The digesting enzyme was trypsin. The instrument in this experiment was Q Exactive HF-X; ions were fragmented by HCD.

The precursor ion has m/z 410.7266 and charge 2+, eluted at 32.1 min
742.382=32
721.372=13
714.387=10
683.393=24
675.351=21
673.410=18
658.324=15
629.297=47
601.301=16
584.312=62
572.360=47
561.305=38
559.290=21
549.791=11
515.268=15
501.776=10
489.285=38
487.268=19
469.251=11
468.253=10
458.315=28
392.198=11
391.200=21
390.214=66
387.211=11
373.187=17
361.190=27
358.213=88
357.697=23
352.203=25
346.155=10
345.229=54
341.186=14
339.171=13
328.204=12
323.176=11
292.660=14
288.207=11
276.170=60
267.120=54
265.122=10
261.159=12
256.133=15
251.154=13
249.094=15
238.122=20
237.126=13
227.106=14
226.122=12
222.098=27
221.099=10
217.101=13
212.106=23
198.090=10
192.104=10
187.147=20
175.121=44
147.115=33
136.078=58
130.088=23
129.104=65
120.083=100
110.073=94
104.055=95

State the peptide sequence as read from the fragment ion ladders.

With a charge of 2+, the precursor at m/z 410.7266 amounts to 819.439 Da as a neutral molecule.

y series, read from the C-terminus, beginning at water plus a proton (19.018):
y1 175.121: +156.103 = R
y2 288.207: +113.086 = L/I
y3 345.229: +57.022 = G
y4 458.315: +113.086 = L/I
y5 572.360: +114.045 = N
y6 673.410: +101.050 = T
Between the last y ion and the whole peptide (MH+): 147.04 = M(+15.99)

This spectrum was matched to M[+15.9949]TNLGIR, which has a computed mass of 819.427 Da. Note that the steps do not separate L from I.

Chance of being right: 0.99
Annotation:
- 104.055: immonium M
- 175.121: y1+
- 221.099: a2+
- 249.094: b2+
- 288.207: y2+
- 328.204: y3-NH3+
- 345.229: y3+
- 458.315: y4+
- 469.251: b5-CH4SO+
- 572.360: y5+
- 673.410: y6+